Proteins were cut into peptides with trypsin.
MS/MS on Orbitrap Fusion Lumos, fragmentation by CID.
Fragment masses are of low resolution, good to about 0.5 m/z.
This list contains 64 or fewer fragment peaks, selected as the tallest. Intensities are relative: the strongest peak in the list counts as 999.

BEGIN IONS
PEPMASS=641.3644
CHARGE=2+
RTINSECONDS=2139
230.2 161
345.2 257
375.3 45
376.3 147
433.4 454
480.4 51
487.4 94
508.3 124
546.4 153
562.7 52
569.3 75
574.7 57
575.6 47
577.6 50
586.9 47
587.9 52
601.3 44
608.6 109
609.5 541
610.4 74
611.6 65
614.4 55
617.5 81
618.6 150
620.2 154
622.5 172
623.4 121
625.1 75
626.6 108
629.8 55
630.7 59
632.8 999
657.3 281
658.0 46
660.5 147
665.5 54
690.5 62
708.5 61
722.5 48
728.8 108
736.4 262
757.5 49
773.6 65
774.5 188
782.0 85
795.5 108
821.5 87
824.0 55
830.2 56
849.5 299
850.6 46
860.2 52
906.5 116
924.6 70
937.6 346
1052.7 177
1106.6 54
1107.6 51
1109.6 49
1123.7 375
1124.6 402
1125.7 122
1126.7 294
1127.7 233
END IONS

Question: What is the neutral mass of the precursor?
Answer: 1280.714 Da. Working: subtract the proton mass 1.00728 from the m/z, then multiply by 2.

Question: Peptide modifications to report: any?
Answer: Yes, it carries a TMT 6/10/11-plex tag on the N-terminus and a TMT 6/10/11-plex tag on K7.

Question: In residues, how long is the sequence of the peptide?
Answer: It contains 7 residues.

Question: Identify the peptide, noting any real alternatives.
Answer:
1) (tmt)-DYNNIGK(tmt) (0.99)

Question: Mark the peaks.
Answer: 345.2 (b1) | 376.3 (y1) | 433.4 (y2) | 480.4 (a2) | 508.3 (b2) | 546.4 (y3) | 622.5 (b3) | 632.8 (precursor-H2O^2) | 660.5 (y4) | 708.5 (a4) | 736.4 (b4) | 757.5 (y5-NH3) | 774.5 (y5) | 821.5 (a5) | 849.5 (b5) | 850.6 (b5 M+1) | 906.5 (b6) | 937.6 (y6)